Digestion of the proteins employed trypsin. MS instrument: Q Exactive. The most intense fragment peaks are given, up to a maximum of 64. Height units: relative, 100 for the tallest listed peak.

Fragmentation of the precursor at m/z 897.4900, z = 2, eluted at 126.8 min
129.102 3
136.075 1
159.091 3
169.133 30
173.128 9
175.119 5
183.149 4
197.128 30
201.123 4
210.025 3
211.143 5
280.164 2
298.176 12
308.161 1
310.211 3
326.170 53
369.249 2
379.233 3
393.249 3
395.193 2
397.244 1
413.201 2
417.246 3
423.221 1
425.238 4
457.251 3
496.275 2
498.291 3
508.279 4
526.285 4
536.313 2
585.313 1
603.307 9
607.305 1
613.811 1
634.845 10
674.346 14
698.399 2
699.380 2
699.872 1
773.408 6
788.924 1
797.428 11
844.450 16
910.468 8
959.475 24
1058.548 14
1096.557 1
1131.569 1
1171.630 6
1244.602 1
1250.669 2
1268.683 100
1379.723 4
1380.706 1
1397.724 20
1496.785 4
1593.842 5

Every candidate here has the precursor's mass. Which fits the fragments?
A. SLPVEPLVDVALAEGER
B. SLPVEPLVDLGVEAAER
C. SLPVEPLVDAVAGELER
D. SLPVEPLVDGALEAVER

C
Compare the matched b and y ions: 17 for A, 17 for B, 19 for C and 17 for D.

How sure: 99%
Ions assigned: 169.133: internal PV-CO, 173.128: a2, 175.119: y1, 183.149: internal LP-CO, 197.128: internal PV, 201.123: b2, 211.143: internal LP, 280.164: b3-H2O, 298.176: b3, 308.161: internal PVE-H2O, 310.211: internal LPV, 326.170: internal PVE, 369.249: a4, 379.233: b4-H2O, 397.244: b4, 417.246: y3, 423.221: internal PVEP, 425.238: internal PLVD, 496.275: internal PLVDA, 498.291: a5, 508.279: b5-H2O, 526.285: b5, 603.307: y5, 634.845: y12++, 674.346: y6, 773.408: y7, 797.428: y15++, 844.450: y8, 959.475: y9, 1058.548: y10, 1171.630: y11, 1250.669: y12-H2O, 1268.683: y12, 1379.723: y13-H2O, 1380.706: y13-NH3, 1397.724: y13, 1496.785: y14, 1593.842: y15